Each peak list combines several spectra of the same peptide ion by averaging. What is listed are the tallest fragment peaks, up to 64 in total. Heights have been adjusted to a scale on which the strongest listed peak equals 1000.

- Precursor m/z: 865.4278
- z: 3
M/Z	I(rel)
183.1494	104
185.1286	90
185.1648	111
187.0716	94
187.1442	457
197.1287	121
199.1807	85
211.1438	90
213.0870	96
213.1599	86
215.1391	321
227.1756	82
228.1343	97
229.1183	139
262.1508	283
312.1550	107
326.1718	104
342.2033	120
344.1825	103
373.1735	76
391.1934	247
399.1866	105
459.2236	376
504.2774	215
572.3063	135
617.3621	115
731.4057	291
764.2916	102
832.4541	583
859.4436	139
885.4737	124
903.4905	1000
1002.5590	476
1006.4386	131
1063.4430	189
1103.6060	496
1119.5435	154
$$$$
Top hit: TLEEC[+57.0215]MLEGLSDLTVATNLIESR
ID confidence: 99%
Runners-up: n/a
Calculated monoisotopic mass: 2593.2615 Da
Cleavages seen: 13 of 22
Protein's organism: Escherichia coli
Identified fragments:
262.1508	y2
391.1934	y3
504.2774	y4
617.3621	y5
731.4057	y6
832.4541	y7
903.4905	y8
1002.5590	y9
1103.6060	y10
215.1391	b2
344.1825	b3
764.2916	b6
1063.4430	b9
885.4737	y8-H2O
197.1287	b2-H2O
326.1718	b3-H2O
187.1442	a2
187.0716	internal EG
199.1807	internal LI-CO
227.1756	internal LI
228.1343	internal NL
229.1183	internal DL
373.1735	internal GLSD

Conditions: The specimen is from Escherichia coli. Which fragmentation method? HCD.